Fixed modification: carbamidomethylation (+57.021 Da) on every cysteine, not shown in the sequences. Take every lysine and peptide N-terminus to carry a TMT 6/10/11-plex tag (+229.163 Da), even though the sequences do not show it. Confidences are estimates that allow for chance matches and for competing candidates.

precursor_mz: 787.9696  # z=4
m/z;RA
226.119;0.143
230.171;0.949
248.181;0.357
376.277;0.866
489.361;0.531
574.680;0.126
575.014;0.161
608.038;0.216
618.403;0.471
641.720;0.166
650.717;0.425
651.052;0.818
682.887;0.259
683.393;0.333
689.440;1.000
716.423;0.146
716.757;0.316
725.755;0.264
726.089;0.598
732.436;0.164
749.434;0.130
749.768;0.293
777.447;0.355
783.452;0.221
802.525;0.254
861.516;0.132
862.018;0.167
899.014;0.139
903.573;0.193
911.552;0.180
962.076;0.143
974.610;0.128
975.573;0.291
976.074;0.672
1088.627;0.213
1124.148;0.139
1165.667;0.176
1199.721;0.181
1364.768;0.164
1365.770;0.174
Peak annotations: 376.277 y1 +K, 489.361 y2 +I, 618.403 y3 +E, 689.440 y4 +A, 802.525 y5 +I, 903.573 y6 +T, 974.610 y7 +A, 1199.721 y9 +PQ, 1364.768 b7, 682.887 b7²⁺, 861.516 b8²⁺ +K, 574.680 b8³⁺, 975.573 b10²⁺ +VE, 650.717 b10³⁺, 725.755 b12³⁺ +PQ, 749.434 b13³⁺ +A, 1165.667 b14-NH3²⁺, 226.119 internal-PQ, 230.171 intact tag, 575.014 b8³⁺ isotope, 651.052 b10³⁺ isotope, 683.393 b7²⁺ isotope, 726.089 b12³⁺ isotope, 749.768 b13³⁺ isotope, 862.018 b8²⁺ isotope, 976.074 b10²⁺ isotope, 1365.770 b7 isotope
Best match: EKLCFLDKVEPQATIAEIK
Match confidence: confident
Modifications: only the fixed ones; Molecular formula: C132[13C]16H246N28[15N]4O39S; Monoisotopic mass: 3147.8389 Da; Intensity explained: 78%

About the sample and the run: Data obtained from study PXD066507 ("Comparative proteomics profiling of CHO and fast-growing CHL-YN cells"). The sample material stems from Cricetulus griseus. Experimental condition: tmt channels: CHO-K1-IgG cells, CHL-YN-IgG cells, lung tissue (triplicates); fraction: 24. The digesting enzyme was trypsin. Instrument: Orbitrap Fusion Lumos, HCD.